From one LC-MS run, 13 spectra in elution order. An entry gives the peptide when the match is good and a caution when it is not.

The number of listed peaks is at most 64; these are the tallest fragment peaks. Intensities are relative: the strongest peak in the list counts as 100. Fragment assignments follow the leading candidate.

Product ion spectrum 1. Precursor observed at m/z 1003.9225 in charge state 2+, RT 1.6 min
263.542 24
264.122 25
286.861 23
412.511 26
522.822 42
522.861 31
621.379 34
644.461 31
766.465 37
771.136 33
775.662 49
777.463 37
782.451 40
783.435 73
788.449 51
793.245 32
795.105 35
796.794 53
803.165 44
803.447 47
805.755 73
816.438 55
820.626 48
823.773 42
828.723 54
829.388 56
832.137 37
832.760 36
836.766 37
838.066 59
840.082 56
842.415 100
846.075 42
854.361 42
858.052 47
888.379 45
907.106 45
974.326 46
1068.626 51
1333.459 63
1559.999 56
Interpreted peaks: no ion series assigned
Proposed peptide: unassigned
Measured neutral mass: 2005.830 Da

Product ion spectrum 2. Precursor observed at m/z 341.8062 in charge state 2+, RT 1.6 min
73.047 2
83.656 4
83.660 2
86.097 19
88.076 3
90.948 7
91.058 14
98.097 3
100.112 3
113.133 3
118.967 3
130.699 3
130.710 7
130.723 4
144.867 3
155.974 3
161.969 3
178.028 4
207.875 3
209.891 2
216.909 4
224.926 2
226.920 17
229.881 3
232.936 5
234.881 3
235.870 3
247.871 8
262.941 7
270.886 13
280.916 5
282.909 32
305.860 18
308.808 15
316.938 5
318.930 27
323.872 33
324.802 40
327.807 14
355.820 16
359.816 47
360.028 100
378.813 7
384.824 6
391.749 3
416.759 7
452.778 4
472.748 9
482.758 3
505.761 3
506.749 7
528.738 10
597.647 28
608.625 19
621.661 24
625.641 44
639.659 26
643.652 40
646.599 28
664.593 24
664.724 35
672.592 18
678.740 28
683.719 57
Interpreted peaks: no ion series assigned
Proposed peptide: no confident match
Measured neutral mass: 681.598 Da

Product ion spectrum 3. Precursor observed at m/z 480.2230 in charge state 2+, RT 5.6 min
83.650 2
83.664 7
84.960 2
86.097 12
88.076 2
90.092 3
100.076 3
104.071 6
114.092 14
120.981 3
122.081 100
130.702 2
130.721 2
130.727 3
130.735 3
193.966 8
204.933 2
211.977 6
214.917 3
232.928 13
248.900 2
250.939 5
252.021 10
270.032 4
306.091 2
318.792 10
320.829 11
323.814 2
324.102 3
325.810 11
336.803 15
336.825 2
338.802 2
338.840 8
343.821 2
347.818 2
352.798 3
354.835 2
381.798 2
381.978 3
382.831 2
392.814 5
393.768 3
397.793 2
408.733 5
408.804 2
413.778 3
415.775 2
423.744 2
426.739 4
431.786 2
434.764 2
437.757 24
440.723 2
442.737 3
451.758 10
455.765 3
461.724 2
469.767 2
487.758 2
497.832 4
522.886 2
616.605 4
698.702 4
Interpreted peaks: no ion series assigned
Proposed peptide: none found
Measured neutral mass: 958.431 Da

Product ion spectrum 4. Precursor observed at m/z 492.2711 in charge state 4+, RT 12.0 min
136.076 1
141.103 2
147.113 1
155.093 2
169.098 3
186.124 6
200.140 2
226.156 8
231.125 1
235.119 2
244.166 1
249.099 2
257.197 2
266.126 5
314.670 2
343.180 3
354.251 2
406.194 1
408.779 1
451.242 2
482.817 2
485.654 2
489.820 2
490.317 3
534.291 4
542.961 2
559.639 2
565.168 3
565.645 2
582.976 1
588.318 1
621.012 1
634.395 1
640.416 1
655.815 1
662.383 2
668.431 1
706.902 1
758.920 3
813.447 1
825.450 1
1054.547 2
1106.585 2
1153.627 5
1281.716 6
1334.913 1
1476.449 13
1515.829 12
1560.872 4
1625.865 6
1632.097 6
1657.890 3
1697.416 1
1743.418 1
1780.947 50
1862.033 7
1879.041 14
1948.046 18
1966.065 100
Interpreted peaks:
m/z 406.19: y4
m/z 534.29: y5 +K
m/z 662.38: y6 +K
m/z 825.45: y7 +Y
m/z 1054.55: y9 +TQ
m/z 1153.63: y10 +V
m/z 1281.72: y11 +K
m/z 1515.83: y13 +PH
m/z 1780.95: y15 +HQ
m/z 186.12: b2 +GK
m/z 451.24: b4 +HQ
m/z 343.18: b6(2+) +PH
m/z 813.45: b7 +K
m/z 1560.87: b13
m/z 621.01: b16(3+) +GKD
m/z 1625.87: y14-H2O
m/z 169.10: b2-NH3
m/z 1966.07: prec
m/z 136.08: imm(Y)
Proposed peptide: GKHQPHKVTQYKKGKDS (firm)
PTMs: none; Matched intensity: 63%; Measured neutral mass: 1965.055 Da

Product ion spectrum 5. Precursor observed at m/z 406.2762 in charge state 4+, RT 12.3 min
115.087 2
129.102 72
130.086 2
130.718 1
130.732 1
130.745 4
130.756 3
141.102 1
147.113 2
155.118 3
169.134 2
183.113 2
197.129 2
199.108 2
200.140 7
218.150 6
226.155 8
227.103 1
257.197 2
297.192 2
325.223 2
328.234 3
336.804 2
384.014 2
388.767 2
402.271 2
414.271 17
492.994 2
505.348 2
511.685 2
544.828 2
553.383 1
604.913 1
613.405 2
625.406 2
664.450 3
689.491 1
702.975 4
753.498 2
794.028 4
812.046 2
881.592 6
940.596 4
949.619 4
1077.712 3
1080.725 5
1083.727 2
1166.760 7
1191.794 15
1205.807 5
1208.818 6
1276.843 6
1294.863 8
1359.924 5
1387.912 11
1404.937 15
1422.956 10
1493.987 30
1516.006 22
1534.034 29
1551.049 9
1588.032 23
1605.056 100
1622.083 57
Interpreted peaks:
m/z 218.15: y2 +KA
m/z 414.27: y4 +PV
m/z 613.41: y6 +AK
m/z 1166.76: y11
m/z 1294.86: y12 +K
m/z 1422.96: y13 +K
m/z 1493.99: y14 +A
m/z 200.14: b2 +KA
m/z 328.23: b3 +K
m/z 553.38: b5 +KP
m/z 881.59: b8 +KTV
m/z 505.35: b9(2+) +K
m/z 1080.73: b10 +A
m/z 1208.82: b11 +K
m/z 604.91: b11(2+)
m/z 1404.94: b13 +PV
m/z 702.98: b13(2+)
m/z 511.69: b14(3+) +K
m/z 1276.84: y12-H2O
m/z 183.11: b2-NH3
m/z 664.45: b6-NH3
m/z 1191.79: b11-NH3
m/z 1387.91: b13-NH3
m/z 1516.01: b14-NH3
m/z 1622.08: prec
m/z 297.19: int AKP
m/z 325.22: int KPV
m/z 625.41: int PKTVKA
Proposed peptide: KAKKPKTVKAKPVKA (firm)
PTMs: none; Matched intensity: 45%; Species: Homo sapiens; Measured neutral mass: 1621.076 Da

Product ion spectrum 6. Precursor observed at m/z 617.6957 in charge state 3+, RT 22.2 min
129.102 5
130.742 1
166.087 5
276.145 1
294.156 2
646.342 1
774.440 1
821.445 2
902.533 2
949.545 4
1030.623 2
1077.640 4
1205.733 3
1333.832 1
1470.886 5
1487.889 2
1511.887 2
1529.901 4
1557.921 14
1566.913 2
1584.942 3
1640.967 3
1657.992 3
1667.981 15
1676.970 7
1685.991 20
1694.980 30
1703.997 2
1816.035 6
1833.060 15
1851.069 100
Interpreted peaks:
m/z 166.09: y1 +F
m/z 821.45: y7
m/z 949.55: y8 +K
m/z 1077.64: y9 +K
m/z 1205.73: y10 +K
m/z 1333.83: y11 +K
m/z 1470.89: y12 +H
m/z 1557.92: y13 +S
m/z 1694.98: y14 +H
m/z 294.16: b3 +GVH
m/z 646.34: b6 +SHK
m/z 774.44: b7 +K
m/z 902.53: b8 +K
m/z 1030.62: b9 +K
m/z 1487.89: b13
m/z 1584.94: b14 +P
m/z 1685.99: b15 +T
m/z 1676.97: y14-H2O
m/z 276.15: b3-H2O
m/z 1667.98: b15-H2O
m/z 129.10: a2
m/z 1657.99: a15
m/z 1851.07: prec
Proposed peptide: GVHSHKKKKIRTSPTF (firm)
PTMs: none; Matched intensity: 87%; Species: Homo sapiens; Measured neutral mass: 1850.065 Da

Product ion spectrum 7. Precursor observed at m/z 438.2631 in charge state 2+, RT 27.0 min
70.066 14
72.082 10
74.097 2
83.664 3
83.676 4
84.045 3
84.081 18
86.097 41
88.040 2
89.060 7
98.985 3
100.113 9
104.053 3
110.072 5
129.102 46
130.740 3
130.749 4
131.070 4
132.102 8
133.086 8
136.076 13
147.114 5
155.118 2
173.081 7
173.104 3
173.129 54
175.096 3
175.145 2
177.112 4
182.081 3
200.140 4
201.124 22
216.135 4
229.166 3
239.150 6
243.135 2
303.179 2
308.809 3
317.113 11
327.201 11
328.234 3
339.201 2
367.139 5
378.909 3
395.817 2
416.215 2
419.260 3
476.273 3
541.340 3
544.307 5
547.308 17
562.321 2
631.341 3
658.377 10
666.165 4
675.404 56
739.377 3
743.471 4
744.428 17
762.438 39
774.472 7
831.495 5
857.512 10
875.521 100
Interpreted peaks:
m/z 132.10: y1 +L
m/z 476.27: y4 +KTD
m/z 547.31: y5 +A
m/z 675.40: y6 +K
m/z 774.47: y7 +V
m/z 201.12: b2 +TV
m/z 744.43: b7
m/z 658.38: y6-NH3
m/z 173.13: a2
m/z 875.52: prec
m/z 328.23: int KAK
m/z 416.22: int AKTD
m/z 72.08: imm(V)
m/z 84.08: imm(K-NH3)
m/z 86.10: imm(L/I)
m/z 88.04: imm(D)
Proposed peptide: TVKAKTDL (good)
PTMs: none; Matched intensity: 55%; Species: Homo sapiens; Measured neutral mass: 874.512 Da

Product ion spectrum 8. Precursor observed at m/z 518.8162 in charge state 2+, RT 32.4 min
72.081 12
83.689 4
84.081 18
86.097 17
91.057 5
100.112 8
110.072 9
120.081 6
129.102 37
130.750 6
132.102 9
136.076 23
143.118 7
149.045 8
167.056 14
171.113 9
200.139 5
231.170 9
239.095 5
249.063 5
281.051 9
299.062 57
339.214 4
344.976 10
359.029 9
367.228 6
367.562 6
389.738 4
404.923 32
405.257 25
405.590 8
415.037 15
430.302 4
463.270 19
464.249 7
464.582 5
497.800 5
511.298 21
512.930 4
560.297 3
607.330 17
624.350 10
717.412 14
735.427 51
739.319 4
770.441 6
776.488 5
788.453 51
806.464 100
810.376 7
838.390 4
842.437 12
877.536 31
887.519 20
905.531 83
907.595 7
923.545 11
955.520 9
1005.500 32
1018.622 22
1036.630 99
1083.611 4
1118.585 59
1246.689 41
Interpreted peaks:
m/z 132.10: y1 +L
m/z 231.17: y2 +V
m/z 430.30: y4 +KA
m/z 607.33: b5
m/z 735.43: b6 +K
m/z 806.46: b7 +A
m/z 905.53: b8 +V
m/z 717.41: b6-H2O
m/z 788.45: b7-H2O
m/z 887.52: b8-H2O
m/z 877.54: a8
m/z 1036.63: prec
m/z 72.08: imm(V)
m/z 84.08: imm(K-NH3)
m/z 86.10: imm(L/I)
m/z 110.07: imm(H)
Proposed peptide: ELRAHKAVL (good)
PTMs: none; Matched intensity: 47%; Species: Homo sapiens; Measured neutral mass: 1035.618 Da

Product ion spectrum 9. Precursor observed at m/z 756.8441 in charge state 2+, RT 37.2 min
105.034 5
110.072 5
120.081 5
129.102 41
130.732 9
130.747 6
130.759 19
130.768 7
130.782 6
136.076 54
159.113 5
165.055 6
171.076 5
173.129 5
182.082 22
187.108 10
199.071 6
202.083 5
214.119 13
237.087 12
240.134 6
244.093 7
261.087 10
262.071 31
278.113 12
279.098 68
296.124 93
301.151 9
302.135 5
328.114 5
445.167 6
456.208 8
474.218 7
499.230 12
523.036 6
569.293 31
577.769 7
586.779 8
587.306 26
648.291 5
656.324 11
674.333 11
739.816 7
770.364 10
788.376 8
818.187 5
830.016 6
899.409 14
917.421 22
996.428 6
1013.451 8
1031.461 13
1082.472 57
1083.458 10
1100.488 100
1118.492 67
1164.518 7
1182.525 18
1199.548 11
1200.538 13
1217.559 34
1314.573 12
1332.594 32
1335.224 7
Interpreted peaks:
m/z 182.08: y1 +Y
m/z 296.12: y2 +N
m/z 474.22: b4
m/z 587.31: b5 +I
m/z 674.33: b6 +S
m/z 788.38: b7 +N
m/z 917.42: b8 +E
m/z 1031.46: b9 +N
m/z 1118.49: b10 +S
m/z 1217.56: b11 +V
m/z 278.11: y2-H2O
m/z 279.10: y2-NH3
m/z 199.07: b2-H2O
m/z 328.11: b3-H2O
m/z 456.21: b4-H2O
m/z 569.29: b5-H2O
m/z 656.32: b6-H2O
m/z 770.36: b7-H2O
m/z 899.41: b8-H2O
m/z 1013.45: b9-H2O
m/z 1100.49: b10-H2O
m/z 1199.55: b11-H2O
m/z 1200.54: b11-NH3
m/z 1314.57: b12-NH3
m/z 159.11: int SV-CO
m/z 187.11: int SV
m/z 202.08: int SN
m/z 214.12: int VN
m/z 244.09: int NE
m/z 301.15: int NSV
m/z 445.17: int SNEN
m/z 136.08: imm(Y)
Proposed peptide: ESEKISNENSVNY (firm)
PTMs: none; Matched intensity: 66%; Species: Homo sapiens; Measured neutral mass: 1511.674 Da

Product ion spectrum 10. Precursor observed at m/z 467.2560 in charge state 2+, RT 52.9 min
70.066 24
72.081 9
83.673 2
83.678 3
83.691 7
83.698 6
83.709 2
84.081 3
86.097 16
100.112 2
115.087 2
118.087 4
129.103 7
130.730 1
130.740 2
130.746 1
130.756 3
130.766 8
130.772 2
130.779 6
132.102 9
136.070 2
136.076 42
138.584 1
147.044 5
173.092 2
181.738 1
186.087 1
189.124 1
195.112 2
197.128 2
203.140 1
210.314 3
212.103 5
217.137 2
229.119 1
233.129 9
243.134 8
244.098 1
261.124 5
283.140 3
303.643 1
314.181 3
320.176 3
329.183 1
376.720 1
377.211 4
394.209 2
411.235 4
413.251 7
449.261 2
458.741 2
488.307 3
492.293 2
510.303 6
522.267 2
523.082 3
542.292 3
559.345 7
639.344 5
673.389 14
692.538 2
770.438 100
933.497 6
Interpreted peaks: no ion series assigned
Proposed peptide: unknown
Measured neutral mass: 932.497 Da

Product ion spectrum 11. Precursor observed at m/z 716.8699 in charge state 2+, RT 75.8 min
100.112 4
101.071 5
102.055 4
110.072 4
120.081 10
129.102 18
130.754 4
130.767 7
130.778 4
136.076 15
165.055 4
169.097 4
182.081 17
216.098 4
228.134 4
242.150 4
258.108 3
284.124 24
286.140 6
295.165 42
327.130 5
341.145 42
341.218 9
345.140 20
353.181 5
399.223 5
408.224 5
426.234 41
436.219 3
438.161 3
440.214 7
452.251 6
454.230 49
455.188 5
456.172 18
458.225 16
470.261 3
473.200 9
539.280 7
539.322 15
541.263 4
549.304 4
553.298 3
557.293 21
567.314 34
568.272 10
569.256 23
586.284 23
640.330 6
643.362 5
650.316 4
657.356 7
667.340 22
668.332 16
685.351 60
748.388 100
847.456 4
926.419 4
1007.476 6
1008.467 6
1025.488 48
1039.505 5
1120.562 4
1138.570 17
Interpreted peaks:
m/z 182.08: y1 +Y
m/z 295.17: y2 +L
m/z 748.39: y7
m/z 847.46: y8 +V
m/z 216.10: b2 +QS
m/z 345.14: b3 +E
m/z 473.20: b4 +Q
m/z 586.28: b5 +L
m/z 685.35: b6 +V
m/z 1025.49: b10
m/z 1138.57: b11 +I
m/z 327.13: b3-H2O
m/z 455.19: b4-H2O
m/z 456.17: b4-NH3
m/z 568.27: b5-H2O
m/z 569.26: b5-NH3
m/z 667.34: b6-H2O
m/z 1007.48: b10-H2O
m/z 1008.47: b10-NH3
m/z 1120.56: b11-H2O
m/z 101.07: a1
m/z 657.36: a6
m/z 169.10: int PA
m/z 242.15: int QL
m/z 258.11: int EQ
m/z 284.12: int PAD
m/z 286.14: int DGI
m/z 341.15: int PADG
m/z 341.22: int QLV
m/z 399.22: int DGIL
m/z 454.23: int PADGI
m/z 458.23: int SEQL
m/z 470.26: int EQLV
m/z 567.31: int PADGIL
m/z 102.06: imm(E)
m/z 136.08: imm(Y)
Proposed peptide: QSEQLVPADGILY (firm)
PTMs: none; Matched intensity: 75%; Species: Homo sapiens; Measured neutral mass: 1431.725 Da

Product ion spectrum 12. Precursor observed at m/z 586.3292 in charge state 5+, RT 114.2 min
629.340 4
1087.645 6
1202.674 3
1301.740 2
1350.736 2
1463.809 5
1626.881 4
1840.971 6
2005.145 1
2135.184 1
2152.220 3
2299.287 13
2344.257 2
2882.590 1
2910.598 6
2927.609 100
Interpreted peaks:
m/z 1087.65: y8
m/z 1202.67: y9 +D
m/z 1301.74: y10 +V
m/z 2005.15: y16
m/z 2152.22: y17 +F
m/z 2299.29: y18 +F
m/z 629.34: b5
m/z 1350.74: b11
m/z 1463.81: b12 +L
m/z 1626.88: b13 +Y
m/z 1840.97: b15 +VD
m/z 2135.18: y17-NH3
m/z 2927.61: prec
Proposed peptide: RLFPDFFTRVALYVDWIRSTLRR (good)
PTMs: none; Matched intensity: 94%; Species: Homo sapiens; Measured neutral mass: 2926.610 Da

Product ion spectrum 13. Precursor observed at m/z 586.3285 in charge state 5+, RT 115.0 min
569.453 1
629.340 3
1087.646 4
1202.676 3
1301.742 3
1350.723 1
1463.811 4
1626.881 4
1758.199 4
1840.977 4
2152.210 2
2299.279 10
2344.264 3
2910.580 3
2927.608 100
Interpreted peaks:
m/z 1087.65: y8
m/z 1202.68: y9 +D
m/z 1301.74: y10 +V
m/z 2152.21: y17
m/z 2299.28: y18 +F
m/z 629.34: b5
m/z 1350.72: b11
m/z 1463.81: b12 +L
m/z 1626.88: b13 +Y
m/z 1840.98: b15 +VD
m/z 2927.61: prec
Proposed peptide: RLFPDFFTRVALYVDWIRSTLRR (good)
PTMs: none; Matched intensity: 92%; Species: Homo sapiens; Measured neutral mass: 2926.606 Da

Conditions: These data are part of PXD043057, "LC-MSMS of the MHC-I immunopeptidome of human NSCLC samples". This one is from Homo sapiens. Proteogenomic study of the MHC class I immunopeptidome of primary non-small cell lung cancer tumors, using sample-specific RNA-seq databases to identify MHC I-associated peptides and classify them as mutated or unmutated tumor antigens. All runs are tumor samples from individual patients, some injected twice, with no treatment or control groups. Sample conditions: material: lung tumor tissue; clinical group: non-small cell lung carcinoma; extract: MHC class I immunoprecipitation (W6/32), eluted peptides. Peptides analyzed as is, no protease digest. The instrument used was orbitrap.